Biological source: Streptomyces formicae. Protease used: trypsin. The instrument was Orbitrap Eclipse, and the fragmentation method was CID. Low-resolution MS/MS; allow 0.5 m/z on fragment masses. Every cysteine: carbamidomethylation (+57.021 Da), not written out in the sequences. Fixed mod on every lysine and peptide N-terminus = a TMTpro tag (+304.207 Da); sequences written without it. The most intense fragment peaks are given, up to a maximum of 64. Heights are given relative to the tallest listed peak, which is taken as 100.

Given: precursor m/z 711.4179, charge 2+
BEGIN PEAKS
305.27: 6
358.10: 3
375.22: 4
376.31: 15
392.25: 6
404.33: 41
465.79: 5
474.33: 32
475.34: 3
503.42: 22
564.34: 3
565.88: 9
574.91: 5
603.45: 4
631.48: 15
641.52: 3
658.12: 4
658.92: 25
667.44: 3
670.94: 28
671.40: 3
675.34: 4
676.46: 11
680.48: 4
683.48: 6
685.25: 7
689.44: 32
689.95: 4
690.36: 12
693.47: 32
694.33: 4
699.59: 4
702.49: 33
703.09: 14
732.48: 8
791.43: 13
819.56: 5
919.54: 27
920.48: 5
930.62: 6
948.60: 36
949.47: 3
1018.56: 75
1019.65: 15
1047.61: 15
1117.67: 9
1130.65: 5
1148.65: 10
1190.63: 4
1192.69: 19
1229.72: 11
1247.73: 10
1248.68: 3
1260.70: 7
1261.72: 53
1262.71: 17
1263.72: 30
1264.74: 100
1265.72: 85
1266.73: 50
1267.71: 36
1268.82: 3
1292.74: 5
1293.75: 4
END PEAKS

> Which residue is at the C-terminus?
Arginine, symbol R.

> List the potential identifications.
VVQTSEVTVR
Confidence: 0.99

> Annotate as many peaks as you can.
mz,ion
1018.56,y9
404.33,b1
948.60,b6
702.49,precursor-H2O 2+
474.33,y4
919.54,y8
503.42,b2
1019.65,y9 isotope
1047.61,b7
376.31,a1
631.48,b3
791.43,y7
1229.72,b9-H2O
1247.73,b9
1148.65,b8
732.48,b4
930.62,b6-H2O
920.48,y8 isotope
1130.65,b8-H2O
819.56,b5
375.22,y3
1248.68,b9 isotope
949.47,b6 isotope